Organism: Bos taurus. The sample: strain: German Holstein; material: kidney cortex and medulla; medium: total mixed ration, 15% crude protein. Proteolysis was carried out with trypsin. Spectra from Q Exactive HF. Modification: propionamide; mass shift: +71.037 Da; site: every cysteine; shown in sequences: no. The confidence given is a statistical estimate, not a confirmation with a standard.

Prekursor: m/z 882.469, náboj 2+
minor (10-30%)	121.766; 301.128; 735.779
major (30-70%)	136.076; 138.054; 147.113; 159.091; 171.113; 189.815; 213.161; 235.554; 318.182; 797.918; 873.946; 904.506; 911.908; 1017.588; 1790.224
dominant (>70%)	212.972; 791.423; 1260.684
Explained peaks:
m/z 1260.68: y11
m/z 791.42: y7
m/z 904.51: y8
m/z 159.09: W immonium
m/z 171.11: b2
m/z 1017.59: y9
m/z 318.18: b3
m/z 873.95: parent-NH3^2+
m/z 147.11: y1
m/z 301.13: int WN
Peptide matches:
1. VAFWNELLSQEATKK, very high, 99%
Modifications: none
Elemental formula: C81H126N20O24
Calculated mass: 1762.9254 Da
Explained intensity: 56%
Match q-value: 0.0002
Protein: Carboxylic ester hydrolase (BREH1, F6RL89)
Protein positions: 544-558
Taxon: Bos taurus
Order not shown by the fragments: V1-A2, N5-E6, S9-K14